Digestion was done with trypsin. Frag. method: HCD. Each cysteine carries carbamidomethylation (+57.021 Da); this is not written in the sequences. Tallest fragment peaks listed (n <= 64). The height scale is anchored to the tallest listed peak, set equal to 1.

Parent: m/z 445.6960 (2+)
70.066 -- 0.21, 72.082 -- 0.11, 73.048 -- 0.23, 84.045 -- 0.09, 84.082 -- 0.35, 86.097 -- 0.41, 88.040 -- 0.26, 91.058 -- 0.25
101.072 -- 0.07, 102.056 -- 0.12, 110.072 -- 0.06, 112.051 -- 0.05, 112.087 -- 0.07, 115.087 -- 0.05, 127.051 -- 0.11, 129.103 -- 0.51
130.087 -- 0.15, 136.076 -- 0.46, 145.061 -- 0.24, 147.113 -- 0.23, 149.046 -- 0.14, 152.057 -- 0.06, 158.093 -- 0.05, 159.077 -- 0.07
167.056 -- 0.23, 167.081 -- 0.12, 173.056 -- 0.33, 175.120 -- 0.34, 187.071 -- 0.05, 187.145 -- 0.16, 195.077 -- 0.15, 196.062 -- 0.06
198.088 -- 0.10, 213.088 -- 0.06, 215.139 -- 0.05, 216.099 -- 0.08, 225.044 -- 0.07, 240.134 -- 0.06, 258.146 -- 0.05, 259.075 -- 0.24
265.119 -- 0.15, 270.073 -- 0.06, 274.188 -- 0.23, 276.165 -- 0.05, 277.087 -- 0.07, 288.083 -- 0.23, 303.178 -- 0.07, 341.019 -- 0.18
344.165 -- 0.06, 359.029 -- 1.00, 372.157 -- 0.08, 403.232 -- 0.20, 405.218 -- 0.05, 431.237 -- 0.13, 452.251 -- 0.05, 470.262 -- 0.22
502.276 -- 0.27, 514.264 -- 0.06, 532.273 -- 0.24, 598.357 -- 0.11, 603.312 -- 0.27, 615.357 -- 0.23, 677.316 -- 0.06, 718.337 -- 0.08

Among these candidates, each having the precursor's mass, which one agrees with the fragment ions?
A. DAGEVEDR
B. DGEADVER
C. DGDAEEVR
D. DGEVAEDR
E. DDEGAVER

Candidate C, DGDAEEVR. b and y ion matches: 2 for A, 4 for B, 8 for C, 3 for D and 2 for E.

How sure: 99%
Assignments: 175.12 = y1, 173.06 = b2, 603.31 = y5, 88.04 = a1, 532.27 = y4, 145.06 = a2, 288.08 = b3, 274.19 = y2, 403.23 = y3, 102.06 = E immonium, 72.08 = V immonium, 84.05 = E-H2O immonium, 718.34 = y6, 112.09 = R-NH3 immonium, 270.07 = b3-H2O, 514.26 = y4-H2O, 158.09 = y1-NH3